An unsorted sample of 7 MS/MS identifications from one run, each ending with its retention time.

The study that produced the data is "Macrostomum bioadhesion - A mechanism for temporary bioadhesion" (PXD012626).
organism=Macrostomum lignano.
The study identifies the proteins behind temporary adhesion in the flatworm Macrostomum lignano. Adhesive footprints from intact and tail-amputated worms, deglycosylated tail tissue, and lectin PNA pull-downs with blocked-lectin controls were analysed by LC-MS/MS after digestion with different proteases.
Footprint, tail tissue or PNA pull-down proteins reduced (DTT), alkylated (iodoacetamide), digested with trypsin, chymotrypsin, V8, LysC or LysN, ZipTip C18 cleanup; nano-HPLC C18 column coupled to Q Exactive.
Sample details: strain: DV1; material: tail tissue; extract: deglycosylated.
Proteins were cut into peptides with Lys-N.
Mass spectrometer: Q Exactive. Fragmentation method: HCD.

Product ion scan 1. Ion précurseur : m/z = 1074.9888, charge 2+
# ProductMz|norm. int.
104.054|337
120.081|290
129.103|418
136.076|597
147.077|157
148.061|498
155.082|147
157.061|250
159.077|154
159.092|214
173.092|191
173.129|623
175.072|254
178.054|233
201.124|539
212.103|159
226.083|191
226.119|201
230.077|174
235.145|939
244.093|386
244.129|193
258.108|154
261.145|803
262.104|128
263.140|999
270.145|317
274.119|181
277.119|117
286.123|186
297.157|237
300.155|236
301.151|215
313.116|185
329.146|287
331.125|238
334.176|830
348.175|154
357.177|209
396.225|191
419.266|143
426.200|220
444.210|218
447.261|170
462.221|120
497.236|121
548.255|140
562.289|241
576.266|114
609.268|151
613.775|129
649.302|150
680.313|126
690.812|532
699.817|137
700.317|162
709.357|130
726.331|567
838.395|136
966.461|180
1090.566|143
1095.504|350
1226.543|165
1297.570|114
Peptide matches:
* YVALDFEQEMATAASSSSLE (99%)
Matched peaks: y1 at 148.061, y2 at 261.145, y3 at 348.175, y6 at 609.268, y7 at 680.313, b2 at 263.140, b3 at 334.176, b4 at 447.261, b5 at 562.289, b6 at 709.357, b7 at 838.395, b8 at 966.461, b9 at 1095.504, b10 at 1226.543, b11 at 1297.570, a2 at 235.145, a4 at 419.266, SS-CO internal at 147.077, AT-H2O internal at 155.082, SS-H2O internal at 157.061, AS internal at 159.077, AT internal at 173.092, SL-CO internal at 173.129, SS internal at 175.072, SL internal at 201.124, ATA-H2O internal at 226.119, SSS-H2O internal at 244.093, ATA internal at 244.129, EQ internal at 258.108, SSS internal at 262.104, FE internal at 277.119, ALD internal at 300.155, imm(M) at 104.054, imm(F) at 120.081, imm(Y) at 136.076
Eluted at 59.0 min

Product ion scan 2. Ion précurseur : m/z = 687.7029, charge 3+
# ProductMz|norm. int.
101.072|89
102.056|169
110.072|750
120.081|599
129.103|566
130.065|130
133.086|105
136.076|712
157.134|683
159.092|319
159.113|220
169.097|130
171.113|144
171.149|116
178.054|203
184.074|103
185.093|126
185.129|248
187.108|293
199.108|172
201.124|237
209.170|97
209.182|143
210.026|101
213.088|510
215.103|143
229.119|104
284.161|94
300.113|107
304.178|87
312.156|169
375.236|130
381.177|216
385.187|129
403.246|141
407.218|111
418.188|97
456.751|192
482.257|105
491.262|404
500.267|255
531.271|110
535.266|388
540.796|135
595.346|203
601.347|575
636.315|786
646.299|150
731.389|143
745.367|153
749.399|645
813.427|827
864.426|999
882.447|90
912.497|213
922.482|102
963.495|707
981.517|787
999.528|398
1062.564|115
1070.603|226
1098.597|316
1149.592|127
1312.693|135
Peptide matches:
* FRVPTPDVSVVDLTC(+57.02)RLS (99%)
Matched peaks: y3 at 375.236, y4 at 535.266, y5 at 636.315, y6 at 749.399, y7 at 864.426, y8 at 963.495, y9 at 1062.564, y10 at 1149.592, b2 at 304.178, b3 at 403.246, b5 at 601.347, b7 at 813.427, b7 2+ at 407.218, b8 at 912.497, b8 2+ at 456.751, b9 at 999.528, b9 2+ at 500.267, b10 at 1098.597, b12 at 1312.693, y2-H2O at 201.124, y6-H2O at 731.389, b9-H2O at 981.517, b9-H2O 2+ at 491.262, b10-H2O 2+ at 540.796, a10 at 1070.603, VS-CO internal at 159.113, VS-H2O internal at 169.097, PT-CO internal at 171.113, PD-CO internal at 185.093, VS internal at 187.108, PT internal at 199.108, PD internal at 213.088, DV internal at 215.103, DL internal at 229.119, PDV internal at 312.156, TC(+57.02)R internal at 418.188, LTC(+57.02)R internal at 531.271, imm(F) at 120.081
Eluted at 50.0 min

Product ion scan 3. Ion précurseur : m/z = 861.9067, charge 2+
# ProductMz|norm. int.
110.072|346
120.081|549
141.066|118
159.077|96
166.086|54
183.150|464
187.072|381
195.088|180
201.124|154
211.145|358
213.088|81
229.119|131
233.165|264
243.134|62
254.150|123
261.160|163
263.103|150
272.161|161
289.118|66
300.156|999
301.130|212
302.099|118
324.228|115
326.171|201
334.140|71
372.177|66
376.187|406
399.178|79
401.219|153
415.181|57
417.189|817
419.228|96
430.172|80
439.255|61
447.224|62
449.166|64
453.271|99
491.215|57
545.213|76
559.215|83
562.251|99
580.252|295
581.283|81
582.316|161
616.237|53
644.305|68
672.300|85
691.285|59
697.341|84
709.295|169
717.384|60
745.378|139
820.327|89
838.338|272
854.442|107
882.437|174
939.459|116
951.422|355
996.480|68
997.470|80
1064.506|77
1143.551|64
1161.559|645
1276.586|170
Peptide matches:
* ADLFDPIIEEYHGGF (99%)
Matched peaks: y1 at 166.086, y4 at 417.189, y5 at 580.252, y6 at 709.295, y7 at 838.338, y8 at 951.422, y9 at 1064.506, y10 at 1161.559, y10 2+ at 581.283, y11 at 1276.586, b2 at 187.072, b3 at 300.156, b4 at 447.224, b5 at 562.251, b10 at 1143.551, y4-H2O at 399.178, y6-H2O at 691.285, y7-H2O at 820.327, a2 at 159.077, a3 at 272.161, a4 at 419.228, PI-CO internal at 183.150, HG internal at 195.088, DL-CO internal at 201.124, PI internal at 211.145, DP internal at 213.088, DL internal at 229.119, LF-CO internal at 233.165, IE internal at 243.134, LF internal at 261.160, FD internal at 263.103, YH internal at 301.130, PII internal at 324.228, DPI internal at 326.171, IEE internal at 372.177, DLF internal at 376.187, EYH internal at 430.172, DPII internal at 439.255, PIIE internal at 453.271, DLFD internal at 491.215, EEYH internal at 559.215, PIIEE internal at 582.316, PIIEEY internal at 745.378, imm(H) at 110.072, imm(F) at 120.081
Eluted at 59.3 min

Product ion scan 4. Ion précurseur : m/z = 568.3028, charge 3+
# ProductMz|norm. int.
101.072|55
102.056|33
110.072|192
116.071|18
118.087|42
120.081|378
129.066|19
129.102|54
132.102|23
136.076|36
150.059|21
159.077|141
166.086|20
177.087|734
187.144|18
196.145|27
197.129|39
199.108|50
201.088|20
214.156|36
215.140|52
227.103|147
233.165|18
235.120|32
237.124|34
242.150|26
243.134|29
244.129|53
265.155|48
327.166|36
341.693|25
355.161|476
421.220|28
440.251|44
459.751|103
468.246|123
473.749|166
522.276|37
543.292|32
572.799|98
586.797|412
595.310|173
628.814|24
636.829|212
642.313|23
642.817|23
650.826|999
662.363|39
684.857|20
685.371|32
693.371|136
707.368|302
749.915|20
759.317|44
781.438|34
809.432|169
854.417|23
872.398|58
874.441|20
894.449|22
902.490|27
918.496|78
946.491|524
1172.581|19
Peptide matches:
* TYRQLFHPEQLITG (99%)
Matched peaks: y2 at 177.087, b3 at 421.220, b5 at 662.363, b6 at 809.432, b7 at 946.491, b7 2+ at 473.749, b8 2+ at 522.276, b9 at 1172.581, b9 2+ at 586.797, b10 2+ at 650.826, b11 2+ at 707.368, y2-H2O at 159.077, b10-NH3 2+ at 642.313, a2 at 237.124, a6 at 781.438, a7 at 918.496, IT-CO internal at 187.144, IT-H2O internal at 197.129, PE-CO internal at 199.108, QL-CO internal at 214.156, IT internal at 215.140, PE internal at 227.103, HP internal at 235.120, QL internal at 242.150, PEQ internal at 355.161, PEQL internal at 468.246, imm(Q) at 101.072, imm(E) at 102.056, imm(H) at 110.072, imm(F) at 120.081, imm(Y) at 136.076, b10-NH3 2+ isotope at 642.817
Eluted at 42.4 min

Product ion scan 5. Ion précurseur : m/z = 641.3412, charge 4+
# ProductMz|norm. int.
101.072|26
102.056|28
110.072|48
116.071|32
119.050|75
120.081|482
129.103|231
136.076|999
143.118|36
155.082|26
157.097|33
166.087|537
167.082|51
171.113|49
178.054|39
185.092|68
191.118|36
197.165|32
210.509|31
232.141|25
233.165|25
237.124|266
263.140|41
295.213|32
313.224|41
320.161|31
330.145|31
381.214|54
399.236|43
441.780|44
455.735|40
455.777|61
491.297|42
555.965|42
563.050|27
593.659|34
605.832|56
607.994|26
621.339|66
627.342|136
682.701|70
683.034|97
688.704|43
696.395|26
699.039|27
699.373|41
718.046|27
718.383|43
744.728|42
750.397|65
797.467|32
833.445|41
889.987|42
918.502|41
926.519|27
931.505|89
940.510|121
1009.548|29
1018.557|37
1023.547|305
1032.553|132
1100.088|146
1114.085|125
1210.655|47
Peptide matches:
* KNGRVEIIANDQGNRITPSYVAF (99%)
Matched peaks: y1 at 166.087, y2 at 237.124, b7 at 797.467, b7 2+ at 399.236, b8 2+ at 455.777, b9 2+ at 491.297, b11 at 1210.655, b11 2+ at 605.832, b15 2+ at 833.445, b15 3+ at 555.965, b16 2+ at 889.987, b16 3+ at 593.659, b17 2+ at 940.510, b17 3+ at 627.342, b19 2+ at 1032.553, b19 3+ at 688.704, b20 2+ at 1114.085, b17-H2O 2+ at 931.505, b19-H2O 2+ at 1023.547, VA-CO internal at 143.118, PS-CO internal at 157.097, PS-H2O internal at 167.082, VA internal at 171.113, PS internal at 185.092, YV internal at 263.140, imm(Q) at 101.072, imm(E) at 102.056, imm(F) at 120.081, imm(Y) at 136.076
Eluted at 39.2 min

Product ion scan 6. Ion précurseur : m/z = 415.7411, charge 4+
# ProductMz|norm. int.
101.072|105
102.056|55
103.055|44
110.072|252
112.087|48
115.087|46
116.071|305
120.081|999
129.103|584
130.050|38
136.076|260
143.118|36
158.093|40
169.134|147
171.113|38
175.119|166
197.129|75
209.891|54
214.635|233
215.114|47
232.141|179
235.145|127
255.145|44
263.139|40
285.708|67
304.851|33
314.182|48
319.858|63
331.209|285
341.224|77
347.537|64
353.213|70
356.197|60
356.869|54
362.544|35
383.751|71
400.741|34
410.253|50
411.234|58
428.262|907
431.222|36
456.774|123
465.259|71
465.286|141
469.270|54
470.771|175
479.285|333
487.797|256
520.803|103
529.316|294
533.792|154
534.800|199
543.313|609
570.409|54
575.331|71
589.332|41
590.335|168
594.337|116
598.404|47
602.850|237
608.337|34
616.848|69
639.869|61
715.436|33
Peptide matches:
* KTRSSRAGLQFPVGR (99%)
Matched peaks: y1 at 175.119, y2 at 232.141, y3 at 331.209, y4 at 428.262, y4 2+ at 214.635, y5 at 575.331, y11 2+ at 594.337, b9 2+ at 479.285, b9 3+ at 319.858, b10 2+ at 543.313, b10 3+ at 362.544, b11 2+ at 616.848, y1-NH3 at 158.093, y2-NH3 at 215.114, y3-NH3 at 314.182, y4-H2O at 410.253, b9-NH3 2+ at 470.771, b10-NH3 2+ at 534.800, b11-NH3 2+ at 608.337, GL-CO internal at 143.118, PV-CO internal at 169.134, GL internal at 171.113, PV internal at 197.129, imm(Q) at 101.072, imm(R-NH3) at 112.087, imm(F) at 120.081
Eluted at 24.1 min

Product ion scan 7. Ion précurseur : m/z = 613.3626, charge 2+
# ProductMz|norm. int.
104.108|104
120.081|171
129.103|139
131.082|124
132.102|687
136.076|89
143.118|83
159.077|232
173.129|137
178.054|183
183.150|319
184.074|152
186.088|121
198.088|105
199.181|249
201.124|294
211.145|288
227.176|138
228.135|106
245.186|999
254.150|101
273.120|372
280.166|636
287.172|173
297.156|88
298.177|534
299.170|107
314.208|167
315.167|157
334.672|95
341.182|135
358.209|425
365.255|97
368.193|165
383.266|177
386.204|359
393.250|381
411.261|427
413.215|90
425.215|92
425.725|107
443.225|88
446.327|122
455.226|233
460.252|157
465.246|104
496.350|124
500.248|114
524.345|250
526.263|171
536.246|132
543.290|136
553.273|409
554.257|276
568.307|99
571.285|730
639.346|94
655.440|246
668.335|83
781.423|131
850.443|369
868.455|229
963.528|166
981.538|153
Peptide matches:
* ASGGIGQPLSLLL (99%)
Matched peaks: y1 at 132.102, y2 at 245.186, y6 at 655.440, b2 at 159.077, b4 at 273.120, b5 at 386.204, b6 at 443.225, b7 at 571.285, b8 at 668.335, b9 at 781.423, b10 at 868.455, b11 at 981.538, y2-H2O at 227.176, b3-H2O at 198.088, b5-H2O at 368.193, b6-H2O at 425.215, b7-H2O at 553.273, b7-NH3 at 554.257, b10-H2O at 850.443, b11-H2O at 963.528, a2 at 131.082, a5 at 358.209, a7 at 543.290, LS-CO internal at 173.129, PL-CO internal at 183.150, GQ internal at 186.088, LS internal at 201.124, PL internal at 211.145, GGI internal at 228.135, PLS-H2O internal at 280.166, PLS internal at 298.177, IGQ internal at 299.170, LSL internal at 314.208, SGGI internal at 315.167, PLSL internal at 411.261, PLSLL internal at 524.345
Eluted at 63.7 min